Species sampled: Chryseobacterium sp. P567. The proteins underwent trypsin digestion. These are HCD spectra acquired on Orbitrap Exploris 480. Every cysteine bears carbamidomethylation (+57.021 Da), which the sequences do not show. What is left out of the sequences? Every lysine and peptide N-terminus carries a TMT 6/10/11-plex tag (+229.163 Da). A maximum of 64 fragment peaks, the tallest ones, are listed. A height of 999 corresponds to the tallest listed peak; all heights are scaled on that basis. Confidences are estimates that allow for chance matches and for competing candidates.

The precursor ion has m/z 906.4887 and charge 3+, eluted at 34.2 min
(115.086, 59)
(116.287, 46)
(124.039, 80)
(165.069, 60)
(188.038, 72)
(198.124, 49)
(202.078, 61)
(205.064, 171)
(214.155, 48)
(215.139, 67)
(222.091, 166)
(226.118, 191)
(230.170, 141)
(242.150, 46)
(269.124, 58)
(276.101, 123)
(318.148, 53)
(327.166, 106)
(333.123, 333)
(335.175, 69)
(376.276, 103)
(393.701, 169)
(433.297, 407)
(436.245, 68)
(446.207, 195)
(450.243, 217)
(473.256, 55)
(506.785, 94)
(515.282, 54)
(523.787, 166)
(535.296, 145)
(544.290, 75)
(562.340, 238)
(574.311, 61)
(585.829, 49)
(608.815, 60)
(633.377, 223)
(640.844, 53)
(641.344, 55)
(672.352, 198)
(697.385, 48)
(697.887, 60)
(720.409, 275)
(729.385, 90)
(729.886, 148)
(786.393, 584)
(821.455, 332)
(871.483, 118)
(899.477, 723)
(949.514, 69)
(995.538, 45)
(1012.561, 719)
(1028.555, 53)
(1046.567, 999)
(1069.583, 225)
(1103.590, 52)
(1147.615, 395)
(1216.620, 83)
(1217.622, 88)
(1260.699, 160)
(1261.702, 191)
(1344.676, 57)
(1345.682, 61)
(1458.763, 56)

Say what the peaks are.
376.28: y_1 +K | 433.30: y_2 +G | 562.34: y_3 +E | 633.38: y_4 +A | 720.41: y_5 +S | 821.46: y_6 +T | 949.51: y_7 +Q | 1046.57: y_8 +P | 523.79: y_8^2+ | 1147.62: y_9 +T | 574.31: y_9^2+ | 1260.70: y_10 +I | 473.26: b_2 +EN | 544.29: b_3 +A | 672.35: b_4 +Q | 786.39: b_5 +N | 899.48: b_6 +I | 1012.56: b_7 +I | 1069.58: b_8 +G | 1216.62: b_9 +M[Oxidation] | 1344.68: b_10 +Q | 1028.56: y_8-18 | 995.54: b_7-17 | 871.48: a_6 | 198.12: PQ-28 internal | 205.06: GM[Oxidation] internal | 214.16: QL-28 internal | 215.14: IT internal | 226.12: PQ internal | 242.15: QL internal | 276.10: M[Oxidation]Q internal | 318.15: IGM[Oxidation] internal | 327.17: TPQ internal | 333.12: GM[Oxidation]Q internal | 446.21: IGM[Oxidation]Q internal | 230.17: tag ion | 1217.62: b_9 iso1 | 1261.70: y_10 iso1 | 1345.68: b_10 iso1

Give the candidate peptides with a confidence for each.
ENAQNIIGM[Oxidation]QLITPQTSAEGK, confident

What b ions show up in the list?
b2, b3, b4, b5, b6, b7, b8, b9 and b10.